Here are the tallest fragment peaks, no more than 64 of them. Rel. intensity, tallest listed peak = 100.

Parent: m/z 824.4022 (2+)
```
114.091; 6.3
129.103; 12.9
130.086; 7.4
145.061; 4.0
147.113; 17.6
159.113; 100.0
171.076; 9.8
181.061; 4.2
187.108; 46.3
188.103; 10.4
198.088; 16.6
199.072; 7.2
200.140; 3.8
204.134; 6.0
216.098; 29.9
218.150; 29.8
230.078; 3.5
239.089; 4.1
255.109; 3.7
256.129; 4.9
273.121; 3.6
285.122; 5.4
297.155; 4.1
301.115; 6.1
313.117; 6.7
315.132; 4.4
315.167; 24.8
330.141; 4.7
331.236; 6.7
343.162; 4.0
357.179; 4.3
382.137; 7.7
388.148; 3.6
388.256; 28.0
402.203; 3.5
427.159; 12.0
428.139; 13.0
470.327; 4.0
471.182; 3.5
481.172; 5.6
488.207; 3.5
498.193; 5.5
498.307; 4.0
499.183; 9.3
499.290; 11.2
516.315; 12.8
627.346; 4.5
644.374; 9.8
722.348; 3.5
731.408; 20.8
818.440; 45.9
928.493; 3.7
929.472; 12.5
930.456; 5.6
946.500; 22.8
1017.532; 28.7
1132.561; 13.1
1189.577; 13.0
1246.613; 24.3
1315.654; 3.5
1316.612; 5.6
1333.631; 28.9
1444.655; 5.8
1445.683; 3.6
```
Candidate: SVQSGGDAQSSQQGLAK - 99%
Modified residues: none
Chemical formula: C65H110N22O28
Mass error: +2.3 ppm
Explained intensity: 81%
Observed mass: 1646.790 Da
Order not shown by the fragments: S1-V2
Marked peaks:
m/z 129.103: y1-H2O
m/z 130.086: y1-NH3
m/z 145.061: int SG
m/z 147.113: y1
m/z 159.113: a2
m/z 187.108: b2
m/z 188.103: int QS-CO
m/z 198.088: int QS-H2O
m/z 200.140: y2-H2O
m/z 216.098: int QS
m/z 218.150: y2
m/z 230.078: int GGD
m/z 255.109: int QSG-H2O
m/z 273.121: int QSG
m/z 297.155: b3-H2O
m/z 301.115: int GGDA
m/z 315.132: int DAQ
m/z 315.167: b3
m/z 330.141: int QSGG
m/z 331.236: y3
m/z 388.256: y4
m/z 402.203: b4
m/z 499.290: y5-NH3
m/z 516.315: y5
m/z 627.346: y6-NH3
m/z 644.374: y6
m/z 722.348: y15-H2O²⁺
m/z 731.408: y7
m/z 818.440: y8
m/z 928.493: y9-H2O
m/z 929.472: y9-NH3
m/z 946.500: y9
m/z 1017.532: y10
m/z 1132.561: y11
m/z 1189.577: y12
m/z 1246.613: y13
m/z 1316.612: y14-NH3
m/z 1333.631: y14
m/z 1444.655: y15-NH3

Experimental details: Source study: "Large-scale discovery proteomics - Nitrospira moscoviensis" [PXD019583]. Biological source: Nitrospira moscoviensis. Experimental condition: strain: M-1; genome: NZ_CP011801.1; material: cells; medium: NOB mineral salts medium with nitrite; setting: membrane bioreactor, steady state; extract: membrane protein fraction (DDM solubilised). Digestion protease: trypsin. The instrument was Q Exactive.